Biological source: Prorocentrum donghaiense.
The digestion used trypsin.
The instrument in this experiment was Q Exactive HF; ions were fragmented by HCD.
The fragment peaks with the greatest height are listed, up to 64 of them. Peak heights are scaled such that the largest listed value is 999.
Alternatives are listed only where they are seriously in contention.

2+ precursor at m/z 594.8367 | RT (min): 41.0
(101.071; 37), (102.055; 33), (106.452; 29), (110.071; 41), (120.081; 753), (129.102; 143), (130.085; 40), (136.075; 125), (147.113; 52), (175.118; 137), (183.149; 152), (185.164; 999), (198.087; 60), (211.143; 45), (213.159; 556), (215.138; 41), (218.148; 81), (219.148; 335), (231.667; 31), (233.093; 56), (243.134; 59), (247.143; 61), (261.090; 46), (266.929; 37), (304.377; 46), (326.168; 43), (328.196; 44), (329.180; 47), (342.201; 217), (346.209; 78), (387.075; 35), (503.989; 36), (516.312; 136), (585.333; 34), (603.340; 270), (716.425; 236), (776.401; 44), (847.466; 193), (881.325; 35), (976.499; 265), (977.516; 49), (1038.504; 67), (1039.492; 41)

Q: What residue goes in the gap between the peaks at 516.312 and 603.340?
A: Measured gap 87.028 versus residue mass 87.032: a match to serine (S).

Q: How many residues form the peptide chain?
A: 11 amino acid residues.

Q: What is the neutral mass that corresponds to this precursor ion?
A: A neutral mass of 1187.659 Da follows from (m/z − 1.00728) × 2.

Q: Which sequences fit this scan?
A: VIEMLSGLQAK
Assignment confidence: 0.99

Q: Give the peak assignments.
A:
- y1, 147.113
- y2, 218.148
- y3, 346.209
- y5, 516.312
- y6, 603.340
- y7, 716.425
- y8, 847.466
- y9, 976.499
- b2, 213.159
- b3, 342.201
- y1-H2O, 129.102
- y1-NH3, 130.085
- y3-H2O, 328.196
- y3-NH3, 329.180
- y6-H2O, 585.333
- a2, 185.164
- int. IE-CO, 215.138
- int. EM-CO, 233.093
- int. IE, 243.134
- int. EM, 261.090
- immonium Q, 101.071
- immonium E, 102.055